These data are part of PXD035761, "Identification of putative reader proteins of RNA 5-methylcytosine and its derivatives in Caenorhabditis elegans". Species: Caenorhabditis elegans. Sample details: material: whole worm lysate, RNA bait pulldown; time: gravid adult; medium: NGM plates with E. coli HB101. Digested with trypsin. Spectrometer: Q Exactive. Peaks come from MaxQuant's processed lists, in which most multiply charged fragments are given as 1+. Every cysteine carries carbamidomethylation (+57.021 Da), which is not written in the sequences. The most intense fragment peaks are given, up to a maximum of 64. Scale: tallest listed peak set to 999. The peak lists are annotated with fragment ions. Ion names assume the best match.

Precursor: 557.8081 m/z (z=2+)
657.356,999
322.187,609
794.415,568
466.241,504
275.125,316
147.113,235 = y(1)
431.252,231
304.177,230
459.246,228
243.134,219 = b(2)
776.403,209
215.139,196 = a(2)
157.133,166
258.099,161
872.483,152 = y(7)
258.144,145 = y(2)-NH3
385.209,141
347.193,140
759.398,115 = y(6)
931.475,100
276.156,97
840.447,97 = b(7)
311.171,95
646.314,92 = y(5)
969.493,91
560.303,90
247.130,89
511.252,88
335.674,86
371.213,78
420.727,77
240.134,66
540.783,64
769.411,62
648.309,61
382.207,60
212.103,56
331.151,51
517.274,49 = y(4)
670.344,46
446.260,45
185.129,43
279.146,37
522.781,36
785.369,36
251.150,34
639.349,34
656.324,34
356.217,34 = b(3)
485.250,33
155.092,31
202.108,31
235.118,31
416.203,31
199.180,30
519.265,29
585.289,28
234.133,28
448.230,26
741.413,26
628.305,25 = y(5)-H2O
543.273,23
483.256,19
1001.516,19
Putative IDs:
1) LELLENQQK (firm)
Elemental formula: C48H83N13O17
Mass error: -1.2 ppm
Share of listed intensity explained: 17%
Residues the ladder does not order: L1-E2, N6-Q7